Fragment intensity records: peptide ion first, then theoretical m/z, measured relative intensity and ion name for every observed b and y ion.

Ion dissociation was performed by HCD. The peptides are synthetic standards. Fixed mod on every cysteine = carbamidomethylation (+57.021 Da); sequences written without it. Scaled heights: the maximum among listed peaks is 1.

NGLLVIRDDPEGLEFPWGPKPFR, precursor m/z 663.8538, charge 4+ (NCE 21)
(172.072 0.11) [b2]; (285.156 0.41) [b3]; (398.240 0.11) [b4]
(492.774 0.03) [y8(2+)]; (497.308 0.04) [b5]; (498.777 0.01) [b9(2+)]
(552.956 0.08) [y14(3+)]; (566.309 0.05) [y9(2+)]; (611.825 0.03) [b11(2+)]
(630.830 0.07) [y10(2+)]; (681.674 0.05) [y17(3+)]; (687.372 0.03) [y11(2+)]
(715.883 0.14) [y12(2+)]; (719.369 0.32) [y18(3+)]; (752.392 0.60) [y19(3+)]
(780.404 0.03) [y13(2+)]; (790.086 1.00) [y20(3+)]; (827.781 0.08) [y21(3+)]
(828.930 0.08) [y14(2+)]; (846.788 0.04) [y22(3+)]; (996.547 0.03) [b9]

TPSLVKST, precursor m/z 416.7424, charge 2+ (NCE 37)
(120.066 0.33) [y1]; (199.108 0.47) [b2]; (207.098 0.22) [y2]
(286.140 0.13) [b3]; (335.193 1.00) [y3]; (357.213 0.10) [b7(2+)]
(366.219 0.49) [y7(2+)]; (399.224 0.11) [b4]; (434.261 0.36) [y4]
(498.292 0.05) [b5]; (547.345 0.18) [y5]; (634.377 0.52) [y6]
(713.419 0.02) [b7]; (731.430 0.05) [y7]

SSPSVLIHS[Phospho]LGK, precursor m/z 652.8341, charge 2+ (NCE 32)
(147.113 0.43) [y1]; (175.071 0.26) [b2]; (204.134 0.21) [y2]
(317.218 0.15) [y3]; (359.156 0.09) [b4]; (473.760 0.14) [y8(2+)]
(484.217 0.17) [y4]; (565.802 1.00) [y10(2+)]; (571.309 0.10) [b6]
(621.276 0.26) [y5]; (734.360 0.31) [y6]; (847.444 0.53) [y7]
(946.512 0.25) [y8]; (1033.544 0.31) [y9]; (1130.597 0.19) [y10]

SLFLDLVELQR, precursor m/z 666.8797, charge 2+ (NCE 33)
(175.119 0.15) [y1]; (201.123 0.65) [b2]; (303.178 0.22) [y2]
(348.192 0.47) [b3]; (416.262 0.21) [y3]; (461.276 0.06) [b4]
(545.304 0.45) [y4]; (576.303 0.07) [b5]; (644.373 0.52) [y5]
(689.387 0.02) [b6]; (757.457 0.41) [y6]; (872.484 1.00) [y7]
(985.568 0.53) [y8]; (1132.636 0.34) [y9]

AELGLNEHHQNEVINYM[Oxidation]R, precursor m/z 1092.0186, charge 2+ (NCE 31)
(175.119 0.67) [y1]; (201.087 0.22) [b2]; (314.171 0.11) [b3]
(371.193 0.44) [b4]; (485.218 0.22) [y3]; (599.261 0.56) [y4]
(660.312 0.22) [y10(2+)]; (712.345 0.33) [y5]; (727.362 0.22) [b7]
(728.841 0.22) [y11(2+)]; (811.413 0.22) [y6]; (850.384 0.22) [y13(2+)]
(864.421 1.00) [b8]; (906.926 0.11) [y14(2+)]; (935.437 0.22) [y15(2+)]
(991.979 0.33) [y16(2+)]; (1001.480 0.67) [b9]; (1054.499 0.33) [y8]
(1056.500 0.11) [y17(2+)]; (1129.538 0.56) [b10]; (1182.557 0.44) [y9]
(1243.581 0.22) [b11]; (1319.616 0.67) [y10]; (1372.624 0.44) [b12]
(1456.675 0.22) [y11]; (1471.692 0.33) [b13]; (1584.776 0.22) [b14]
(1585.718 0.33) [y12]; (1699.760 0.22) [y13]

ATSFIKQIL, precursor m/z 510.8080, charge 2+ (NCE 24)
(132.102 0.97) [y1]; (173.092 0.78) [b2]; (245.186 0.27) [y2]
(260.124 0.04) [b3]; (373.245 0.06) [y3]; (381.250 0.04) [y6(2+)]
(388.719 0.38) [b7(2+)]; (407.193 0.11) [b4]; (424.766 0.21) [y7(2+)]
(445.261 0.15) [b8(2+)]; (475.289 0.11) [y8(2+)]; (501.340 0.42) [y4]
(520.277 0.16) [b5]; (614.424 0.49) [y5]; (648.372 0.14) [b6]
(761.492 0.30) [y6]; (776.430 1.00) [b7]; (848.524 0.87) [y7]
(889.514 0.75) [b8]; (949.572 0.03) [y8]

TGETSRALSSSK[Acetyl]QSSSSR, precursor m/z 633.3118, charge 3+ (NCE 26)
(159.076 0.19) [b2]; (175.119 0.02) [y1]; (262.151 0.03) [y2]
(288.119 0.13) [b3]; (326.156 0.11) [y6(2+)]; (349.183 0.11) [y3]
(352.172 0.04) [b7(2+)]; (389.167 0.02) [b4]; (408.714 0.08) [b8(2+)]
(411.209 0.23) [y7(2+)]; (436.215 0.29) [y4]; (452.230 0.08) [b9(2+)]
(454.725 0.17) [y8(2+)]; (495.746 0.02) [b10(2+)]; (498.241 0.10) [y9(2+)]
(523.247 0.94) [y5]; (541.757 0.10) [y10(2+)]; (624.315 0.17) [b12(2+)]
(632.300 0.06) [b6]; (633.818 0.30) [y12(2+)]; (651.306 1.00) [y6]
(688.344 0.15) [b13(2+)]; (703.337 0.12) [b7]; (711.868 0.03) [y13(2+)]
(731.860 0.08) [b14(2+)]; (755.384 0.20) [y14(2+)]; (805.908 0.57) [y15(2+)]
(816.421 0.32) [b8]; (821.411 0.22) [y7]; (870.430 0.40) [y16(2+)]
(898.940 0.30) [y17(2+)]; (903.453 0.22) [b9]; (908.443 0.13) [y8]
(990.485 0.23) [b10]; (995.475 0.09) [y9]; (1077.517 0.24) [b11]
(1082.507 0.17) [y10]; (1247.623 0.18) [b12]

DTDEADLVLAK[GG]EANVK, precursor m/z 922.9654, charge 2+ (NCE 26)
(147.113 0.07) [y1]; (217.082 0.05) [b2]; (246.181 0.07) [y2]
(332.109 0.08) [b3]; (360.224 0.09) [y3]; (431.261 0.10) [y4]
(461.151 0.16) [b4]; (532.189 0.15) [b5]; (560.304 0.18) [y5]
(599.861 0.02) [y10(2+)]; (647.216 0.25) [b6]; (657.375 0.04) [y11(2+)]
(692.893 0.04) [y12(2+)]; (757.415 0.06) [y13(2+)]; (760.300 0.37) [b7]
(802.442 0.33) [y6]; (814.928 0.06) [y14(2+)]; (859.368 0.37) [b8]
(865.452 0.02) [y15(2+)]; (873.479 0.58) [y7]; (972.452 0.12) [b9]
(986.563 1.00) [y8]; (1043.489 0.08) [b10]; (1085.631 0.54) [y9]
(1198.715 0.22) [y10]; (1313.742 0.30) [y11]; (1384.779 0.12) [y12]
(1414.670 0.02) [b12]; (1599.750 0.02) [b14]

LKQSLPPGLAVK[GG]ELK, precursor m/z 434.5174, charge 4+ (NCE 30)
(147.113 0.19) [y1]; (229.142 0.02) [b4(2+)]; (242.186 0.06) [b2]
(260.197 0.19) [y2]; (285.684 0.04) [b5(2+)]; (334.211 0.04) [b6(2+)]
(365.727 0.03) [y5(2+)]; (389.239 0.13) [y3]; (401.245 0.03) [y6(2+)]
(411.248 0.01) [b8(2+)]; (457.277 0.22) [b4]; (457.787 0.02) [y7(2+)]
(467.790 0.02) [b9(2+)]; (503.308 0.01) [b10(2+)]; (534.824 0.85) [y9(2+)]
(570.361 0.25) [b5]; (583.351 1.00) [y10(2+)]; (631.377 0.33) [y4]
(683.409 0.02) [y12(2+)]; (730.446 0.18) [y5]; (801.483 0.26) [y6]
(821.488 0.04) [b8]; (914.567 0.09) [y7]; (971.588 0.25) [y8]
(1068.641 0.10) [y9]